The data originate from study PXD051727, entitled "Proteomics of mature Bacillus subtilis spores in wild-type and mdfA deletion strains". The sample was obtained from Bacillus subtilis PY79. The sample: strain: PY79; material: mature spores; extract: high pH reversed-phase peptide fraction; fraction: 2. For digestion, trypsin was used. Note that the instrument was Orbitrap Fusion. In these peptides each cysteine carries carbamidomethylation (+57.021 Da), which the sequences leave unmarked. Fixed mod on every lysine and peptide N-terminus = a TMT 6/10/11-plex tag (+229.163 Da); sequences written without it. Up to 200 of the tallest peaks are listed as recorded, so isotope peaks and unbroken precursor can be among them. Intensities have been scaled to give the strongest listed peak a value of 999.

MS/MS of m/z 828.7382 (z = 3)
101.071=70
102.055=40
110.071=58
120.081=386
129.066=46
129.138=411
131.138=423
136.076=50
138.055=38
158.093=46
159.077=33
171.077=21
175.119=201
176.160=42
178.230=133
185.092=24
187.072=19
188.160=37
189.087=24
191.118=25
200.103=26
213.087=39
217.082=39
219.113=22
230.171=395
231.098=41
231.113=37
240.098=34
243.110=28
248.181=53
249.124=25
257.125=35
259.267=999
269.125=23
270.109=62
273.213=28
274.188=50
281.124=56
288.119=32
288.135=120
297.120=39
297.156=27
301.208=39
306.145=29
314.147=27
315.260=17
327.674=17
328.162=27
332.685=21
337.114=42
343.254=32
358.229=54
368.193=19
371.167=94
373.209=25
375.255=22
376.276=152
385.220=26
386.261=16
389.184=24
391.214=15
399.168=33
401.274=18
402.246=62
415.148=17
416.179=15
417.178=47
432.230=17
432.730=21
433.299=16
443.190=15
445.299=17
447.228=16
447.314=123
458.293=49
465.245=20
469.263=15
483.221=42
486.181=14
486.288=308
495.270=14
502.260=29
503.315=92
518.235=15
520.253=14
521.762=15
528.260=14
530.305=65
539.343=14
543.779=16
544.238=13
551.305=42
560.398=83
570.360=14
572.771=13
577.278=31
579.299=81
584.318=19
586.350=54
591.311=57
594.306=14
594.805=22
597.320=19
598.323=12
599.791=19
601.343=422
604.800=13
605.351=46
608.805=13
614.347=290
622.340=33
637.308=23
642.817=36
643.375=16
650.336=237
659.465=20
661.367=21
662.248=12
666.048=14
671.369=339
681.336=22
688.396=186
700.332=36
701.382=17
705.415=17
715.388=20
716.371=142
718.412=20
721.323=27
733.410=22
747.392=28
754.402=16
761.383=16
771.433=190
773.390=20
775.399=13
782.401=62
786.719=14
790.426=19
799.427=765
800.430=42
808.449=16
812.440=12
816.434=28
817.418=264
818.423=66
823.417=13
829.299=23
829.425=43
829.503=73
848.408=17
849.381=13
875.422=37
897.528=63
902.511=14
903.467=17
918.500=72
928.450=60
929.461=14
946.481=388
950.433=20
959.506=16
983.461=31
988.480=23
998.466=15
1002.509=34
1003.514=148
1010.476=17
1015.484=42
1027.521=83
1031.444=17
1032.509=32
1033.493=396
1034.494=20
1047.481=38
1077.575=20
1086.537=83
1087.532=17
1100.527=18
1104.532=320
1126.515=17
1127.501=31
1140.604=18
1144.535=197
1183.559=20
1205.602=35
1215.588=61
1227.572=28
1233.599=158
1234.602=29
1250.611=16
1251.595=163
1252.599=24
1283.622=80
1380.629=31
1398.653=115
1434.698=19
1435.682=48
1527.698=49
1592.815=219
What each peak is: y1 (175.12) | y2 (274.19) | y3 (402.25) | y4 (530.31) | y5 (601.34) | y6 (716.37) | y7 (817.42) | y9 (1033.49) | y10 (1104.53) | y11 (1251.60) | y12 (1380.63) | b1 (301.21) | b2 (358.23) | b3 (486.29) | b4 (614.35) | b5 (671.37) | b6 (799.43) | b8 (1003.51) | b10 (1233.60) | y1-NH3 (158.09) | y3-NH3 (385.22) | y5-NH3 (584.32) | y8-H2O (928.45) | y9-H2O (1015.48) | b3-NH3 (469.26) | b4-NH3 (597.32) | b6-NH3 (782.40) | b10-H2O (1215.59) | b12-NH3 (1434.70) | a1 (273.21) | a3 (458.29) | a4 (586.35) | a5 (643.38) | a6 (771.43) | int(GT) (159.08) | int(DA) (187.07) | int(SE-CO) (189.09) | int(FA-CO) (191.12) | int(AQ) (200.10) | int(TE-H2O) (213.09) | int(SE) (217.08) | int(FA) (219.11) | int(TE) (231.10) | int(QQ) (257.13) | int(GTE-H2O) (270.11) | int(GTE) (288.12) | int(FGT-H2O) (288.14) | int(FGT) (306.15) | int(GQQ) (314.15) | int(AQQ) (328.16) | int(GQQG) (371.17) | int(TDAQ) (416.18) | int(DAQQ) (443.19) | imm. Q (101.07) | imm. E (102.06) | imm. F (120.08) | cleaved tag (230.17) | reporter ion (129.14) | reporter ion (131.14) | b4-NH3 M+1 (598.32) | b6 M+1 (800.43) | y7 M+1 (818.42) | y8-H2O M+1 (929.46) | y9 M+1 (1034.49) | b10 M+1 (1234.60) | y11 M+1 (1252.60)
Rank 1: AGQQGQFGTEFASETDAQQVR 99%
Mods: only the fixed ones
Formula: C102[13C]4H163N30[15N]O38
Calculated monoisotopic mass: 2483.1880 Da
Matched intensity: 55%